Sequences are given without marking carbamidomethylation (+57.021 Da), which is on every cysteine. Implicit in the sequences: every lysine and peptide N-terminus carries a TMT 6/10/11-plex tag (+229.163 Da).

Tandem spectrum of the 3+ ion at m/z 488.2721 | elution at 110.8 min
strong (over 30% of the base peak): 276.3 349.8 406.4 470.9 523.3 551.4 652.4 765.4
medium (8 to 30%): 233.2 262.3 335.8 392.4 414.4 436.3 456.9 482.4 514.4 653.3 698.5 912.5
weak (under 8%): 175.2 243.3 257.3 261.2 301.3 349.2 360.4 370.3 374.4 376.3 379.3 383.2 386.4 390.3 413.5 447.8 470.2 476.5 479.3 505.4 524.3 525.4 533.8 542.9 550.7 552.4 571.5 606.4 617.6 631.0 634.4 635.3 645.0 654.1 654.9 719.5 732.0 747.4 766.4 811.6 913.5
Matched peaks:
* 175.2 = y1 +R
* 379.3 = y3 +GF
* 436.3 = y4 +G
* 523.3 = y5 +S
* 262.3 = y5²⁺
* 652.4 = y6 +E
* 765.4 = y7 +L
* 912.5 = y8 +F
* 456.9 = y8²⁺
* 301.3 = b1 +A
* 414.4 = b2 +L
* 551.4 = b3 +H
* 276.3 = b3²⁺
* 698.5 = b4 +F
* 349.8 = b4²⁺
* 811.6 = b5 +L
* 406.4 = b5²⁺
* 470.9 = b6²⁺ +E
* 514.4 = b7²⁺ +S
* 542.9 = b8²⁺ +G
* 571.5 = b9²⁺ +G
* 645.0 = b10²⁺ +F
* 634.4 = y6-H2O
* 747.4 = y7-H2O
* 447.8 = y8-H2O²⁺
* 386.4 = a2
* 482.4 = precursor-H2O³⁺
* 524.3 = y5 iso1
* 552.4 = b3 iso1
* 635.3 = y6-H2O iso1
* 653.3 = y6 iso1
* 766.4 = y7 iso1
* 913.5 = y8 iso1
Sequence: ALHFLESGGFR [secure]
Mods: only the fixed ones
Formula: C65[13C]4H104N17[15N]O17
Calculated monoisotopic mass: 1461.7931 Da
Precursor mass error: +0.9 ppm
Matched intensity: 88%
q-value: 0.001
Protein match: Pyrroline-5-carboxylate reductase 2 (PYCR2, Q96C36)
Protein positions: 241-251
Neutral mass: 1461.794 Da
Peptide ends: one end was not made by the enzyme
Order not shown by the fragments: none

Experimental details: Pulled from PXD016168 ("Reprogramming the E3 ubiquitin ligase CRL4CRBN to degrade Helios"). In terms of species, the sample is from Homo sapiens. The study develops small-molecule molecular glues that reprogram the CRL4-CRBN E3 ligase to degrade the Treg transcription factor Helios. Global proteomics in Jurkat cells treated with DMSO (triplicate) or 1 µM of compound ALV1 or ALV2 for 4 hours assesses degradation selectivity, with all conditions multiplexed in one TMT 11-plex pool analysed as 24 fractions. Recorded for this sample: run type: fraction series; strain: Jurkat; material: cells; health: T-cell acute lymphoblastic leukemia cell line; time: 4 hours; tmt channels: vehicle (DMSO) x3, ALV1 1 µM, ALV2 1 µM; fraction: 12. The proteins underwent trypsin digestion. Spectra were recorded on Orbitrap Fusion Lumos using CID fragmentation. Fragments were measured at unit resolution, so match them within 0.5 m/z.